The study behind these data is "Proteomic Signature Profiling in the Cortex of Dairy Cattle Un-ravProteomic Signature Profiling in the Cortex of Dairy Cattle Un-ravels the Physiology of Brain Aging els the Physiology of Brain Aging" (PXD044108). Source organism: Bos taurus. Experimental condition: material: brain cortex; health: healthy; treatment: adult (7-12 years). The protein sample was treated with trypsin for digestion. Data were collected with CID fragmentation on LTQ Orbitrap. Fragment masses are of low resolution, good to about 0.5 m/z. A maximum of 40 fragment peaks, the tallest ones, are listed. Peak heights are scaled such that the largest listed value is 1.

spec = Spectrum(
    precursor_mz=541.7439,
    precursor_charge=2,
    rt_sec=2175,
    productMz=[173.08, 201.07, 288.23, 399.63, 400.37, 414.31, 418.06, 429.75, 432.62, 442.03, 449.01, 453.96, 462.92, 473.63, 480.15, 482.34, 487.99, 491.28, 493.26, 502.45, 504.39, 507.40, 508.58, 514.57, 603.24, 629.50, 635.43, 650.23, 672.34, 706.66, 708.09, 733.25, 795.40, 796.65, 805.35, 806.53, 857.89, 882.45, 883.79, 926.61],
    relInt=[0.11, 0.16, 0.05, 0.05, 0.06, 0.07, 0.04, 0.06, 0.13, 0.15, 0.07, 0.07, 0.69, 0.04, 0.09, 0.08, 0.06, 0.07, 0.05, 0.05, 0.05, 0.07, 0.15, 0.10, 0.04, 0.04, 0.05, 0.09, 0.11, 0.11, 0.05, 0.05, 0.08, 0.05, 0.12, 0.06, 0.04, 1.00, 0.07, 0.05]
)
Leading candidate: TVSGSEESMR
ID confidence: 0.90
Also possible: n/a
Elemental formula: C41H71N13O19S
Monoisotopic mass: 1081.4710 Da
Precursor mass error: +2.1 ppm
From protein: Opalin (OPALIN, Q0VCK7)
Neutral mass: 1081.473 Da
Interpreted peaks:
- 173.08: a2
- 201.07: b2
- 414.31: b5-H2O
- 442.03: y8^2
- 482.34: y9-H2O^2
- 491.28: y9^2
- 504.39: y4-H2O
- 672.34: b7-H2O
- 795.40: y7
- 882.45: y8